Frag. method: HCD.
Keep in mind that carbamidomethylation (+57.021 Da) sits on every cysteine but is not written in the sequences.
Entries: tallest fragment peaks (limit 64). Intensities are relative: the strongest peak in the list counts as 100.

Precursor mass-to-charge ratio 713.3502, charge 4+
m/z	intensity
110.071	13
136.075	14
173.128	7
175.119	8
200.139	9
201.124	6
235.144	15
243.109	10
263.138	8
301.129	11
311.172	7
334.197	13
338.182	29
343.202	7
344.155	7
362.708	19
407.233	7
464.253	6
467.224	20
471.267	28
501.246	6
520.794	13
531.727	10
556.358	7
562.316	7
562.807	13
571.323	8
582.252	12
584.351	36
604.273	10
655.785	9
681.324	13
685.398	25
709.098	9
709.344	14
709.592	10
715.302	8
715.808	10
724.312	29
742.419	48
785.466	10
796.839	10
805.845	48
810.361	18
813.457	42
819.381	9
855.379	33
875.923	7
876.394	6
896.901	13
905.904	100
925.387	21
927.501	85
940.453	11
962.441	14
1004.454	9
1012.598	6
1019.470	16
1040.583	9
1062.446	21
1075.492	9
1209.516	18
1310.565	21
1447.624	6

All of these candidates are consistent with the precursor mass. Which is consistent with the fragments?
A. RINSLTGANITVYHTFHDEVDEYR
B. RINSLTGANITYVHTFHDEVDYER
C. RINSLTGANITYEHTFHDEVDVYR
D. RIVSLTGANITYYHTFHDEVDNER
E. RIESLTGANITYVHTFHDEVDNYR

A; RINSLTGANITVYHTFHDEVDEYR. Per candidate, the matched b and y ions number 32 for A, 30 for B, 19 for C, 1 for D and 2 for E.

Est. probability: 0.99
Peak annotations: 110.071 = imm. H; 136.075 = imm. Y; 173.128 = int(SL-CO); 175.119 = y1; 201.124 = int(SL); 235.144 = int(VY-CO); 243.109 = int(GAN); 263.138 = int(VY); 301.129 = int(YH); 334.197 = b6-H2O 2+; 338.182 = y2; 343.202 = b6 2+; 344.155 = int(TGAN); 362.708 = b7-H2O 2+; 407.233 = b8 2+; 464.253 = b9 2+; 467.224 = y3; 471.267 = b4; 501.246 = int(TVYH); 520.794 = b10 2+; 531.727 = y8 2+; 556.358 = a5; 562.316 = b11-H2O 2+; 562.807 = b11-NH3 2+; 571.323 = b11 2+; 582.252 = y4; 584.351 = b5; 604.273 = y14 3+; 655.785 = y10 2+; 681.324 = y5; 685.398 = b6; 709.098 = p-NH3 4+; 709.344 = p-NH3 4+ iso1; 709.592 = p-NH3 4+ iso2; 715.808 = y11-NH3 2+; 724.312 = y11 2+; 742.419 = b7; 785.466 = a8; 796.839 = y12-H2O 2+; 805.845 = y12 2+; 810.361 = y6; 813.457 = b8; 855.379 = y13 2+; 896.901 = y14-H2O 2+; 905.904 = y14 2+; 925.387 = y7; 927.501 = b9; 962.441 = y15 2+; 1019.470 = y16 2+; 1040.583 = b10; 1062.446 = y8; 1209.516 = y9; 1310.565 = y10; 1447.624 = y11